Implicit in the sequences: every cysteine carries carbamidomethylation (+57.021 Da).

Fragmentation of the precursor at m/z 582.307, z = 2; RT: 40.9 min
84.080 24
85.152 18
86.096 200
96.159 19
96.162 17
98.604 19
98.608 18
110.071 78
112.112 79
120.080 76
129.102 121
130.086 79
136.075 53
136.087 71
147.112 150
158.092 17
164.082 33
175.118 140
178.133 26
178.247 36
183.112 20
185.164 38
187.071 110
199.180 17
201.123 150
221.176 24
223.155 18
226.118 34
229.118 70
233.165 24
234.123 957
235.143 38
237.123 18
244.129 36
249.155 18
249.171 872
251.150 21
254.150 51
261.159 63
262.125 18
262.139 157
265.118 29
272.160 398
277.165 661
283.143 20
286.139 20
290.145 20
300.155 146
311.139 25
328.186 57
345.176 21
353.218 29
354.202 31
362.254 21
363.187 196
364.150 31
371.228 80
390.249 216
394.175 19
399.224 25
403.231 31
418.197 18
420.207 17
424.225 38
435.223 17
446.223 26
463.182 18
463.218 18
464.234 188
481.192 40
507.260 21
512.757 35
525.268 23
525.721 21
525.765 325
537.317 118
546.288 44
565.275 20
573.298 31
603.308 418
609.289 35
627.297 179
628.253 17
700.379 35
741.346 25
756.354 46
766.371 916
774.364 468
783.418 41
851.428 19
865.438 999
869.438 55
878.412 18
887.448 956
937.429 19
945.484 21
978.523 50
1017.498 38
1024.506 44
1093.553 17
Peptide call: (+26.02)-IHIFYTTDK (confidence 90%)
PTMs: an acetaldehyde adduct on the N-terminus
Bonds covered: 8 of 8
Measured neutral mass: 1162.599 Da
Residues whose order the peaks leave open: none
Peak annotations: [(84.080, "Imm-K-NH3"), (86.096, "Imm-L/I"), (110.071, "Imm-H"), (112.112, "a1"), (120.080, "Imm-F"), (129.102, "y1-H2O"), (130.086, "y1-NH3"), (136.075, "Imm-Y"), (147.112, "y1"), (223.155, "int(HI-CO)"), (233.165, "int(IF-CO)"), (237.123, "int(YT-CO)"), (244.129, "y2-H2O"), (249.171, "a2"), (251.150, "int(HI)"), (261.159, "int(IF)"), (262.139, "y2"), (265.118, "int(YT)"), (277.165, "b2"), (283.143, "int(FY-CO)"), (311.139, "int(FY)"), (345.176, "y3-H2O"), (362.254, "a3"), (363.187, "y3"), (390.249, "b3"), (424.225, "int(IFY)"), (435.223, "y7-H2O²⁺"), (446.223, "y4-H2O"), (464.234, "y4"), (481.192, "int(YTTD)"), (512.757, "y8²⁺"), (525.268, "int(IFYT)"), (537.317, "b4"), (573.298, "precursor-H2O²⁺"), (609.289, "y5-H2O"), (627.297, "y5"), (700.379, "b5"), (756.354, "y6-H2O"), (774.364, "y6"), (783.418, "b6-H2O"), (869.438, "y7-H2O"), (887.448, "y7"), (1017.498, "b8"), (1024.506, "y8")]

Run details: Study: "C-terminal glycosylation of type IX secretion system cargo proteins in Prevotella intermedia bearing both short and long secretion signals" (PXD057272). The sample is from Prevotella intermedia ATCC 25611 = DSM 20706. Sample details: strain: ATCC 25611; medium: brain-heart infusion and tryptic soy broth with hemin, vitamin K and cysteine; time: 24 h growth. Protein digestion was performed with trypsin. The mass spectrometer used was Orbitrap Fusion Lumos, with HCD as the fragmentation method.